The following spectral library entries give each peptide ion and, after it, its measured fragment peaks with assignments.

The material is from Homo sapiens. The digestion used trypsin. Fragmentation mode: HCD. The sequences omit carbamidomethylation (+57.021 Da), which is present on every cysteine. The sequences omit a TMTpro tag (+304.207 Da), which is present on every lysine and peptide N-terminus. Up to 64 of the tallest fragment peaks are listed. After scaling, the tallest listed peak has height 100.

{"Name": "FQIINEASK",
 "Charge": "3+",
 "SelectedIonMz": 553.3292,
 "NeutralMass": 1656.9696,
 "mz": [110.0714, 120.0808, 136.0758, 185.0556, 197.1284, 200.1388, 201.1235, 216.0975, 226.0826, 227.7434, 227.7566, 228.1346, 230.1719, 233.1815, 244.0929, 290.6754, 294.1836, 305.2149, 325.6614, 335.1247, 388.2890, 418.2999, 424.2906, 436.2534, 451.3214, 452.2498, 452.2851, 469.3117, 479.7615, 508.3427, 519.3102, 538.3541, 550.3886, 551.2794, 564.4058, 580.3429, 587.2780, 597.3583, 609.3895, 663.4755, 665.4321, 668.3262, 676.4004, 680.3233, 693.4270, 710.4406, 739.3628, 749.3459, 767.3579, 806.5104, 807.5025, 852.4758, 863.4399, 880.4380, 920.5564, 943.4475, 944.4526, 945.4487, 946.4315, 947.4486, 948.4531, 949.4640, 950.4614, 995.4897],
 "intensity": [7.3, 27.5, 5.1, 4.1, 5.5, 5.8, 6.1, 7.7, 12.0, 5.4, 7.7, 11.5, 10.1, 5.0, 18.2, 12.3, 4.0, 17.5, 5.2, 5.1, 5.6, 4.9, 4.6, 6.8, 100.0, 5.7, 22.5, 10.1, 9.0, 5.9, 10.4, 47.7, 33.0, 8.9, 18.2, 88.2, 26.4, 11.5, 30.2, 5.2, 15.9, 7.2, 5.0, 13.0, 78.0, 8.0, 17.3, 13.0, 21.1, 16.9, 4.7, 11.1, 4.7, 9.4, 6.1, 4.5, 11.7, 13.4, 5.9, 4.9, 5.9, 7.8, 8.9, 9.0],
 "label": ["", "immonium F", "", "", "", "internal IN-CO", "", "internal NE-CO", "internal NE-H2O", "", "", "internal IN", "", "", "internal NE", "", "", "intact tag", "", "", "", "", "a1", "", "y1", "", "b1", "", "", "", "", "y2", "", "", "", "b2", "", "", "y3", "", "a3", "", "b3-NH3", "", "b3", "", "", "", "", "b4", "", "y5", "", "", "b5", "", "", "", "", "", "", "", "", ""]}
How sure: 0.99

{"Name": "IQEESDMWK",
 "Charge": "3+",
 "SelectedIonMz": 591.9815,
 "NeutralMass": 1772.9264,
 "mz": [110.0710, 153.0656, 159.0913, 169.1331, 170.0919, 171.0761, 187.1436, 188.1024, 198.0869, 216.0975, 217.1363, 228.1340, 230.1713, 232.1777, 233.1814, 241.0813, 283.1751, 284.1599, 305.2152, 310.6899, 311.1709, 315.2014, 338.2043, 388.2893, 390.3031, 392.2478, 404.2844, 418.2986, 431.7535, 445.7488, 451.3207, 454.7546, 461.3065, 479.2794, 488.2939, 488.7896, 507.3091, 535.3260, 537.3255, 546.3573, 552.3312, 562.3163, 565.3641, 579.3271, 580.3271, 605.3577, 621.3852, 622.3854, 637.3985, 665.4171, 675.3994, 693.4108, 736.3978, 749.3940, 753.4255, 779.4608, 804.4422, 807.4537, 864.4808, 866.5082, 880.5071, 890.4907, 908.5015, 1006.4996],
 "intensity": [5.1, 6.2, 38.8, 6.5, 6.6, 7.5, 9.7, 6.2, 34.1, 15.0, 5.0, 8.5, 13.3, 4.2, 6.6, 7.4, 5.9, 4.0, 23.5, 13.0, 6.1, 4.2, 9.6, 17.5, 8.6, 7.5, 5.6, 34.0, 4.9, 28.9, 82.5, 20.6, 4.5, 11.6, 5.7, 6.4, 5.3, 5.2, 4.0, 27.0, 7.4, 34.5, 24.5, 4.1, 100.0, 8.4, 4.5, 94.2, 34.3, 16.0, 41.5, 95.5, 7.8, 6.2, 74.2, 4.9, 7.3, 56.8, 11.0, 5.0, 7.6, 49.7, 35.8, 29.3],
 "label": ["", "", "immonium W", "", "", "", "", "", "", "", "", "", "", "", "", "", "", "", "intact tag", "y2-NH3²⁺", "", "", "", "", "a1", "", "", "b1", "", "", "y1", "", "", "", "", "", "", "", "", "b2", "", "", "", "", "", "", "", "", "y2", "", "b3", "", "", "", "", "", "b4", "", "", "", "", "", "", "b6"]}
How sure: 0.99

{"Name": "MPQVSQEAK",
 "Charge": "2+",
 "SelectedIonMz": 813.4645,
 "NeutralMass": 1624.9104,
 "mz": [110.0715, 175.1188, 198.1234, 226.1181, 227.7491, 230.1712, 232.1782, 233.1816, 248.1943, 304.2306, 305.2153, 325.1865, 360.2565, 388.2896, 408.2608, 412.2177, 433.2756, 436.2556, 451.3207, 522.3574, 595.8381, 633.3756, 647.4410, 648.4459, 651.3986, 661.3653, 669.3195, 732.4422, 740.3579, 760.4337, 779.4603, 821.5344, 847.4713, 865.5784, 866.4903, 866.5854, 886.4597, 951.6708, 961.5004, 965.5635, 975.5264, 978.6660, 979.6627, 1030.5331, 1033.5468, 1035.5566, 1104.5752, 1173.6451, 1175.6046, 1175.7764, 1190.6678, 1396.7480, 1452.7782, 1453.7822, 1463.7866, 1464.7770, 1465.7627, 1465.9731, 1467.9841, 1468.7838, 1468.9890, 1469.7872, 1469.9883, 1470.7838],
 "intensity": [9.8, 10.0, 5.1, 21.7, 5.2, 22.5, 5.0, 9.9, 4.6, 4.3, 42.8, 12.8, 5.5, 8.9, 41.7, 4.9, 5.6, 100.0, 39.6, 18.9, 5.9, 8.2, 10.7, 10.8, 13.3, 19.6, 4.7, 6.3, 6.4, 12.0, 11.2, 4.5, 5.6, 9.1, 36.5, 9.2, 4.8, 5.2, 4.3, 14.1, 5.4, 6.6, 11.9, 5.2, 6.3, 5.8, 6.6, 6.8, 6.6, 4.4, 49.4, 4.8, 4.3, 5.4, 4.5, 11.1, 12.4, 6.3, 5.0, 8.3, 11.0, 10.5, 13.4, 14.8],
 "label": ["", "", "internal PQ-CO", "internal PQ", "", "", "", "", "", "", "intact tag", "internal PQV", "", "", "a1", "internal PQVS", "", "b1", "y1", "y2", "y8²⁺", "a3", "", "", "y3", "b3", "internal PQVSQE", "a4", "", "b4", "y4", "", "b5", "", "y5", "", "", "", "", "y6", "b6", "", "", "", "", "", "b7", "y8-NH3", "b8", "", "y8", "", "", "", "", "", "", "", "", "", "", "", "", ""]}
How sure: 0.99